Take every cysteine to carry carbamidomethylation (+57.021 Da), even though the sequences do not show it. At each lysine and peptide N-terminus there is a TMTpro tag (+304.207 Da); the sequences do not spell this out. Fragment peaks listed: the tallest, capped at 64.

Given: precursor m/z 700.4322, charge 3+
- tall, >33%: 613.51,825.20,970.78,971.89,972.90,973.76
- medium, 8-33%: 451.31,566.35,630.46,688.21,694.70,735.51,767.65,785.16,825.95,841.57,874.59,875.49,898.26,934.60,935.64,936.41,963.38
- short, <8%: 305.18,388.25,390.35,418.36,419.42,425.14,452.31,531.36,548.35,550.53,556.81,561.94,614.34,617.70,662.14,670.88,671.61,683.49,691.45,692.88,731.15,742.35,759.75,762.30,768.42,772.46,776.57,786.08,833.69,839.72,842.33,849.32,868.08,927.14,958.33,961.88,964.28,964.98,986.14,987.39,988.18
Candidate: LLVEDINKDK (0.99)
PTMs: only the fixed ones | Theoretical neutral mass: 2098.2819 Da | Mass error: -3.4 ppm | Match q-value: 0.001 | From protein: Zinc transporter ZIP10 (SLC39A10, Q9ULF5) | Position in protein: 383-392 | Protein's organism: Homo sapiens | Observed mass: 2098.275 Da | Order not fixed by the main ion series: I6-K8
Peak assignments: 451.31 -> y1; 566.35 -> y2; 613.51 -> y5²⁺; 670.88 -> y6²⁺; 735.51 -> y7²⁺; 785.16 -> y8²⁺; 841.57 -> y9²⁺; 418.36 -> b1; 531.36 -> b2; 630.46 -> b3; 874.59 -> b5; 767.65 -> b8²⁺; 825.20 -> b9²⁺; 548.35 -> y2-H2O; 390.35 -> a1; 694.70 -> precursor-H2O³⁺; 419.42 -> b1 isotope; 452.31 -> y1 isotope; 875.49 -> b5 isotope

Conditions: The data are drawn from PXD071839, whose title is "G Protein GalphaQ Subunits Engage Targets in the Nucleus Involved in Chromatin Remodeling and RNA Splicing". Source species: Homo sapiens. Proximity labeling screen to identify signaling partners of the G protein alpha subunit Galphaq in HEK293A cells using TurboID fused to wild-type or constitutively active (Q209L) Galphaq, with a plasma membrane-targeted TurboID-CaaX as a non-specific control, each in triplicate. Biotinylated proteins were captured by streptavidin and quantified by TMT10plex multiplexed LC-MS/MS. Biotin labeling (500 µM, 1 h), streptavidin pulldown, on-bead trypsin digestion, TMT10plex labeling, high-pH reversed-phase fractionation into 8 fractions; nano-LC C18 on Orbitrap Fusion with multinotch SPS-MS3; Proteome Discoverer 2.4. Conditions of this sample: strain: HEK293A; material: cells; extract: streptavidin pulldown of biotinylated proteins; multiplexed conditions: Galphaq(Q209L)-TurboID, Galphaq(wild type)-TurboID, TurboID-CaaX control. Digestion of the proteins employed trypsin. Instrument = Orbitrap Fusion; fragmentation = CID. Fragments were measured at unit resolution, so match them within 0.5 m/z.